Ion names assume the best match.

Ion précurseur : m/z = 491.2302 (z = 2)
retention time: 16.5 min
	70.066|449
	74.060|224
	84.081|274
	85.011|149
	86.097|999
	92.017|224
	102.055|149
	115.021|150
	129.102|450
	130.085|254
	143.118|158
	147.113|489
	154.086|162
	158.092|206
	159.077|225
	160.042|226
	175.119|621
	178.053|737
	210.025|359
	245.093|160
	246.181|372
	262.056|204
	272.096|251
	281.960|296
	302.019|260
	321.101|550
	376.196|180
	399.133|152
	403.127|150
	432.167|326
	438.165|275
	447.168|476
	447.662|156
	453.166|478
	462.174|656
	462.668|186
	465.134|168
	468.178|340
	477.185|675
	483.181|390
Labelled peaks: y1+ +K at 147.113, y2+ +V at 246.181, b2+ +TG at 159.077, y1-H2O+ at 129.102, y1-NH3+ at 130.085, a1+ at 74.060, Imm-K-NH3 at 84.081, Imm-L/I at 86.097
Ranked matches:
- TGLM(+15.99)SDDVK (90%)
Mods: oxidation on M4 | Formula: C39H68N10O17S | Calculated monoisotopic mass: 980.4485 Da | Precursor mass error: -2.7 ppm | Bonds covered: 3 of 8 | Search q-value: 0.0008 | Organism: Mus musculus | Observed mass: 980.446 Da

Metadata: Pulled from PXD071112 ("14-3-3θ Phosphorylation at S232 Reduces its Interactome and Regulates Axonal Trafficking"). organism=Mus musculus. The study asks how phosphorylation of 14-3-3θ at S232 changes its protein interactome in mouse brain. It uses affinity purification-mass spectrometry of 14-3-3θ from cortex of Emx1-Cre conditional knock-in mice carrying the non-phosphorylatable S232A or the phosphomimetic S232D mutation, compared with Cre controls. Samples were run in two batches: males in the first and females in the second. Sample conditions: material: cerebral cortex; genotype: 14-3-3θ S232A knock-in; sex: male; time: 3 months of age; extract: anti-14-3-3θ immunoprecipitation. Digestion was done with trypsin. Recorded with HCD fragmentation (instrument: LTQ Orbitrap Velos).